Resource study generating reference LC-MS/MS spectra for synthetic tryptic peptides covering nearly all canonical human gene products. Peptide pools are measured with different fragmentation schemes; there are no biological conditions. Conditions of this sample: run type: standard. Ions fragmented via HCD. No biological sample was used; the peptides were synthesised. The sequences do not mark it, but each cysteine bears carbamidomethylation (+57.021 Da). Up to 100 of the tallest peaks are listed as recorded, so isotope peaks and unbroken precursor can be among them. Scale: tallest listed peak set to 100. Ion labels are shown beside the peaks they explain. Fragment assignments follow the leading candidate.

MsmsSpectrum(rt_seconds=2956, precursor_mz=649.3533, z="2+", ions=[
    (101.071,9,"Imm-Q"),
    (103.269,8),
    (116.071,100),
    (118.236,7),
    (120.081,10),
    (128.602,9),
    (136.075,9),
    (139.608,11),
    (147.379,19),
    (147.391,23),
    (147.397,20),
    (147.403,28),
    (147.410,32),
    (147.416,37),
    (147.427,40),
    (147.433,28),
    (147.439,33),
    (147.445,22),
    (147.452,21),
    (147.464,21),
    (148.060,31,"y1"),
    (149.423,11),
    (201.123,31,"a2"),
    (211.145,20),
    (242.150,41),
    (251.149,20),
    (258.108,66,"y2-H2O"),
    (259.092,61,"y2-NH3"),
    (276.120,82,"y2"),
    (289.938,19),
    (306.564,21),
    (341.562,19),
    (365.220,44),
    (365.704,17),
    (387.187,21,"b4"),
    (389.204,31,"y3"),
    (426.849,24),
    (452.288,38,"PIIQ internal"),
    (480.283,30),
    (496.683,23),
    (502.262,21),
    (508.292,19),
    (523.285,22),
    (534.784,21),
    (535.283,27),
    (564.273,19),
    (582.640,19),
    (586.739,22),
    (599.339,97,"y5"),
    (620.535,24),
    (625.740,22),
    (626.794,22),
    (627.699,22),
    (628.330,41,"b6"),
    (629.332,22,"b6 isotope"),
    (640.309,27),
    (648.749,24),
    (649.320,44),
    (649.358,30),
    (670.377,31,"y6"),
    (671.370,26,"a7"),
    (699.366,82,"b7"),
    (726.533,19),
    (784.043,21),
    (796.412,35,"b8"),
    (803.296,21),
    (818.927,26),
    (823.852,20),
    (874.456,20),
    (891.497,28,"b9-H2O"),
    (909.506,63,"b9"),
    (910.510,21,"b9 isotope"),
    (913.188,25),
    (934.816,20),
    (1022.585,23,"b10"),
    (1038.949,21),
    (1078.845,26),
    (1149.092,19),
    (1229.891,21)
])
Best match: DLGTQLAPIIQE (0.99)
Chemical formula: C57H96N14O20 | Explained intensity: 37% | Residues whose order the peaks leave open: D1-T4, Q5-L6